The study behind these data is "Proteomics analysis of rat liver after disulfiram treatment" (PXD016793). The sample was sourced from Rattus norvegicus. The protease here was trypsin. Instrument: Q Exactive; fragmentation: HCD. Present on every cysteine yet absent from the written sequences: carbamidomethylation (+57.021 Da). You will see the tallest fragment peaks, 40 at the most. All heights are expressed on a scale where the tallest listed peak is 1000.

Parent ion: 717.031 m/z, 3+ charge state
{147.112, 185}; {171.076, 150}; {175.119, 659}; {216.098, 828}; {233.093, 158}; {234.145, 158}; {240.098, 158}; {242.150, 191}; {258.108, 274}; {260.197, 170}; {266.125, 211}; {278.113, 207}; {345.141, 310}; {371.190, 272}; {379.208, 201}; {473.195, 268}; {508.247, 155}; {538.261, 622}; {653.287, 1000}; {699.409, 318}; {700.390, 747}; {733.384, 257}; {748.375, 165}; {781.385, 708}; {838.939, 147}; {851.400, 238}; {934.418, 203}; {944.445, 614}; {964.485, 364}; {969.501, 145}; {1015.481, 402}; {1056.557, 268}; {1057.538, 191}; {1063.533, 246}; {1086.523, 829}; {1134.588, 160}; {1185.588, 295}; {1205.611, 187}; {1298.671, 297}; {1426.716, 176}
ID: TNEQIHQLVAAYKDAYER
Match confidence: near certain
Next best: none
PTMs: none | Theoretical neutral mass: 2148.0600 Da | Explained intensity: 73% | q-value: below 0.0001 | Observed mass: 2148.071 Da | Order not shown by the fragments: T1-N2, I5-H6, A15-E17
Labelled peaks:
y1 175.119
b2 216.098
internal EQ-H2O 240.098
internal QI 242.150
internal EQ 258.108
internal HQ 266.125
b3 345.141
internal EQI 371.190
internal QIH 379.208
b4 473.195
y8^2+ 508.247
y4 538.261
y5 653.287
y6 781.385
y14^2+ 838.939
b7 851.400
y7 944.445
b8 964.485
y8 1015.481
y9 1086.523
b10 1134.588
y10 1185.588
b11 1205.611
y11 1298.671
y12 1426.716